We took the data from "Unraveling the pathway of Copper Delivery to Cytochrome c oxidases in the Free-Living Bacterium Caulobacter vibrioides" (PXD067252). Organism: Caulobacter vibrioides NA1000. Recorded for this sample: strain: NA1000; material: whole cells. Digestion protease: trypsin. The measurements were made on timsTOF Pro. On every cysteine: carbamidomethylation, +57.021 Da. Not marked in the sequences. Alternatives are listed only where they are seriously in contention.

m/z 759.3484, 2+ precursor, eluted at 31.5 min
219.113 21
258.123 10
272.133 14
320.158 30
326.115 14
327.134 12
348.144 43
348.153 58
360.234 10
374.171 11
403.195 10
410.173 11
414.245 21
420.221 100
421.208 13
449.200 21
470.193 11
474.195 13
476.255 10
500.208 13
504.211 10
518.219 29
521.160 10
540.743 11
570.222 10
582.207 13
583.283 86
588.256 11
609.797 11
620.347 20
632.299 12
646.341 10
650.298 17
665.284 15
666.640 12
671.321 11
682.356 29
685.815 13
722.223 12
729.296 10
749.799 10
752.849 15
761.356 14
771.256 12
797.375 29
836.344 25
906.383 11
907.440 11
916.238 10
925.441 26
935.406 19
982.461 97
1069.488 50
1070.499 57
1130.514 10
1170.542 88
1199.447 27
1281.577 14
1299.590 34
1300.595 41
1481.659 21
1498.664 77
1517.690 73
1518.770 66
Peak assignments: 420.221 -> y3 +SWK, 583.283 -> y4 +Y, 682.356 -> y5 +V, 797.375 -> y6 +D, 925.441 -> y7 +Q, 982.461 -> y8 +G, 1069.488 -> y9 +S, 1170.542 -> y10 +T, 1299.590 -> y11 +E, 650.298 -> y11(2+), 685.815 -> y12(2+) +A, 219.113 -> b2 +FA, 348.153 -> b3 +E, 449.200 -> b4 +T, 836.344 -> b8, 935.406 -> b9 +V, 403.195 -> y3-17, 907.440 -> y7-18, 1281.577 -> y11-18, 518.219 -> b5-18, 320.158 -> a3, 421.208 -> a4, 1517.690 -> prec, 1070.499 -> y9 M+1, 1300.595 -> y11 M+1
Peptide: FAETSGQDVYSWK
Estimated confidence: 99%
PTMs: none
Chemical formula: C69H96N16O23
Error: -0.8 ppm
Explained intensity: 61%
Bond coverage: 10 of 12
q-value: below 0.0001
Protein: Uronate isomerase (uxaC, B8H5V4)
Residues: 215-227